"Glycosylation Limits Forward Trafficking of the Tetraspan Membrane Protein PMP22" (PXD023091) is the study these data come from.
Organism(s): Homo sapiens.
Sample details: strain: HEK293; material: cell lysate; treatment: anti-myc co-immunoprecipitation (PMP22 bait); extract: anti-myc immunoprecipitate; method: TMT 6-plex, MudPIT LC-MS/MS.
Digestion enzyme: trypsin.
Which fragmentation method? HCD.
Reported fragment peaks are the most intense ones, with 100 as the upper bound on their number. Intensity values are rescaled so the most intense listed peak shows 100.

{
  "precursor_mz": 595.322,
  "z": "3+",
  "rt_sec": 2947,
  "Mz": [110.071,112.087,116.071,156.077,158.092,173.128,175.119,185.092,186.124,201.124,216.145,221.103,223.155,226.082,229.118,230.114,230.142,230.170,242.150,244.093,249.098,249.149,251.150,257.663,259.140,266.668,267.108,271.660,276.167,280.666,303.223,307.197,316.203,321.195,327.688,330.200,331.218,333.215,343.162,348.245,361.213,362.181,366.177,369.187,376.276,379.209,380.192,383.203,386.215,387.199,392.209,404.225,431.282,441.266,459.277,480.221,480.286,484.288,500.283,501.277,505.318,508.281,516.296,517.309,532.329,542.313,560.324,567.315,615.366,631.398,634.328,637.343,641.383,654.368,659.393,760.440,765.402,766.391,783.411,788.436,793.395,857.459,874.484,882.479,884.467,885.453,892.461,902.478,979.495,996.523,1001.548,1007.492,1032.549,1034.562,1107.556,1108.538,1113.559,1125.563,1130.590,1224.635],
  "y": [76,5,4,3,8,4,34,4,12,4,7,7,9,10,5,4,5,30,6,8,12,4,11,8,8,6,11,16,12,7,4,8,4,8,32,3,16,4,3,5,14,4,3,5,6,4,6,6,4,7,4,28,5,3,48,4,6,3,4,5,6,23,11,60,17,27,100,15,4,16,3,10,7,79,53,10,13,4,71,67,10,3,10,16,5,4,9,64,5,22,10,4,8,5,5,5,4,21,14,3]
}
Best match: [TMT6plex]-TQTVENVEHLQTR
Certainty: 0.99
Modified residues: a TMT 6/10/11-plex tag on the N-terminus
Calculated mass: 1782.9427 Da
Matched intensity: 82%
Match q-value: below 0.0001
Protein's organism: Homo sapiens
Precursor neutral mass: 1782.944 Da
Order not shown by the fragments: none
Matched peaks:
H immonium 110.071
R-NH3 immonium 112.087
y1-NH3 158.092
TV-CO internal 173.128
y1 175.119
TV internal 201.124
HL-CO internal 223.155
EN-H2O internal 226.082
VE internal 229.118
QT internal 230.114
tag ion 230.170
LQ internal 242.150
EN internal 244.093
EH-H2O internal 249.098
HL internal 251.150
y2-NH3 259.140
EH internal 267.108
y2 276.167
a1 303.223
y5 2+ 327.688
b1 331.218
VEN internal 343.162
EHL-H2O internal 362.181
VEH internal 366.177
HLQ internal 379.209
EHL internal 380.192
y6-H2O 2+ 383.203
y3-H2O 386.215
y3-NH3 387.199
y6 2+ 392.209
y3 404.225
a2 431.282
b2-H2O 441.266
b2 459.277
NVEH internal 480.221
y4-NH3 500.283
y4 517.309
a3 532.329
b3-H2O 542.313
b3 560.324
a4 631.398
b9 2+ 634.328
y5-NH3 637.343
b4-H2O 641.383
y5 654.368
b4 659.393
a5 760.440
y6-H2O 765.402
y6-NH3 766.391
y6 783.411
b5 788.436
a6 874.484
y7 882.479
b6-H2O 884.467
b6-NH3 885.453
b6 902.478
y8-NH3 979.495
y8 996.523
b7 1001.548
y9-H2O 1107.556
y9-NH3 1108.538
b8-NH3 1113.559
y9 1125.563
b8 1130.590
y10 1224.635